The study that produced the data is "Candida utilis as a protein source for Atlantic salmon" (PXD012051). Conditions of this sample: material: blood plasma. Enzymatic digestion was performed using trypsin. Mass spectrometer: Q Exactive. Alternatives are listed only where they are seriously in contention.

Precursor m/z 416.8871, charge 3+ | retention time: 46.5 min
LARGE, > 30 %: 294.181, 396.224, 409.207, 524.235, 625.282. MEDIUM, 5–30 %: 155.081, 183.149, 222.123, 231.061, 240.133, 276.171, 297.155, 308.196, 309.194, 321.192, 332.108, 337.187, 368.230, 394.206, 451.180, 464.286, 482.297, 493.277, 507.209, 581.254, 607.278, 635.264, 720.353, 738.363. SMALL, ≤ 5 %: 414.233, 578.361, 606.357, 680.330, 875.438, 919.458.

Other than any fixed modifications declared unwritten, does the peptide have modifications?
Yes, this peptide has deamidation on N8.

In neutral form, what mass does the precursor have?
(m/z − 1.00728) × 3 = 1247.639 Da.

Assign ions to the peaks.
internal GP (155.081) | internal N(+0.98)D (231.061) | b_2-H2O+ (240.133) | y_2-H2O+ (276.171) | y_2+ (294.181) | internal TN(+0.98)D (332.108) | b_4-H2O+ (396.224) | y_3+ (409.207) | b_4+ (414.233) | b_5-H2O+ (493.277) | y_4-NH3+ (507.209) | y_4+ (524.235) | b_6-H2O+ (606.357) | y_5+ (625.282) | y_6-H2O+ (720.353) | y_6+ (738.363)

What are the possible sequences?
EKVGPLTN(+0.98)DFK 98%

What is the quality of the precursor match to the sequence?
A theoretical m/z of 416.8872 puts the error at -0.2 ppm.